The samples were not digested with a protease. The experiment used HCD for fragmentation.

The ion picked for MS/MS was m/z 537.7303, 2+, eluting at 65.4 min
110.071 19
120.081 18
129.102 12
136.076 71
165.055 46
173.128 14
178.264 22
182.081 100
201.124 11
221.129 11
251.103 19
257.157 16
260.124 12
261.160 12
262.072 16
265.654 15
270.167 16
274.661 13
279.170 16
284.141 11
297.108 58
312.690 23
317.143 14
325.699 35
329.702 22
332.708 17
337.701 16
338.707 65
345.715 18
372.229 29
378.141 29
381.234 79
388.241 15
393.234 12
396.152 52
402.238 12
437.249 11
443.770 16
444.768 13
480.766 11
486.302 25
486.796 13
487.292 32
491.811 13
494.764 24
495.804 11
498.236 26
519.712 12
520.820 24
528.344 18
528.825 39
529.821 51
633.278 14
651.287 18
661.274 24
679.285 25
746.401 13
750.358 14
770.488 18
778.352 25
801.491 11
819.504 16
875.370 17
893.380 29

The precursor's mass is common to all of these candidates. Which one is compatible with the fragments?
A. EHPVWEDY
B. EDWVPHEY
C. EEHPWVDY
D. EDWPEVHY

Option C. b and y ions that find a matching peak: 4 for A, 2 for B, 6 for C and 2 for D.

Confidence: almost certain, 98%
What each peak is: y1 = 182.081; y2 = 297.108; b3 = 396.152; b5 = 679.285; b6 = 778.352; b7 = 893.380; b3-H2O = 378.141; b5-H2O = 661.274; b7-H2O = 875.370; a5 = 651.287; a6 = 750.358; int. PWVD = 498.236; immonium H = 110.071; immonium Y = 136.076